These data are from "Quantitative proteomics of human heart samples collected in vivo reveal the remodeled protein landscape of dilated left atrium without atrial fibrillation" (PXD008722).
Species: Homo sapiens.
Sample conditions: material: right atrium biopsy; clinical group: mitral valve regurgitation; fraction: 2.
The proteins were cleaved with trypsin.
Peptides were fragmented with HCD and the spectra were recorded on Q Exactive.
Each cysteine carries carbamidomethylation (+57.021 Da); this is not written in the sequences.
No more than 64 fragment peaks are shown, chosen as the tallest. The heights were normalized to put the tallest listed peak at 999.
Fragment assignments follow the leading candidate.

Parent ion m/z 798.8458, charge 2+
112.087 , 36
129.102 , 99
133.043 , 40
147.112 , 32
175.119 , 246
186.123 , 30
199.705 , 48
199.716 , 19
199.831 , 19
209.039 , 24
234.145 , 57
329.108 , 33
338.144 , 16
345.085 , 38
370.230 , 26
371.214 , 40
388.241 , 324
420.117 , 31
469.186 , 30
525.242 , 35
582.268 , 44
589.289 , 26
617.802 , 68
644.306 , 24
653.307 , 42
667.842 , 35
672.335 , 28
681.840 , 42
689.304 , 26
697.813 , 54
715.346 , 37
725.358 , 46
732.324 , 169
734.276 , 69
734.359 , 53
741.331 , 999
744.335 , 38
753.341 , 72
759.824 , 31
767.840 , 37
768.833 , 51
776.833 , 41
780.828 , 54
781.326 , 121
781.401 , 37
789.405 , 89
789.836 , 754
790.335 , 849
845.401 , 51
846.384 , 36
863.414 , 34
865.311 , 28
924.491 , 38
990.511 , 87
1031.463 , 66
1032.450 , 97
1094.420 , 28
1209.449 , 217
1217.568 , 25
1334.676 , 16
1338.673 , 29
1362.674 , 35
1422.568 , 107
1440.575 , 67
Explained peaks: {"imm(R-NH3)": 112.087, "imm(C(cam))": 133.043, "y1": 175.119, "internal GK": 186.123, "b3-H2O": 345.085, "y3-H2O": 370.230, "y3-NH3": 371.214, "y3": 388.241, "b4": 420.117, "y10++": 525.242, "y11++": 589.289, "y12++": 617.802, "y6-NH3": 644.306, "y13-NH3++": 689.304, "y13++": 697.813, "y7-NH3": 715.346, "y14-H2O++": 732.324, "b7": 734.276, "y14++": 741.331, "prec-H2O++": 789.836, "prec-NH3++": 790.335, "y8-H2O": 845.401, "y8-NH3": 846.384, "y8": 863.414, "b8": 865.311, "y10-H2O": 1031.463, "y10-NH3": 1032.450, "b11": 1094.420, "b12": 1209.449, "y12-NH3": 1217.568, "b14": 1422.568}
Suggested sequence: DSCGKGEMATGN[Deamidated]GRR
Estimated confidence: 99%
Modified residues: deamidation on N12
Chemical formula: C59H101N23O25S2
Error: -0.6 ppm
Bond coverage: 10 of 14
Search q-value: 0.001
Protein: Prefoldin subunit 3 (VBP1, P61758)
Species: Homo sapiens
Neutral mass: 1595.677 Da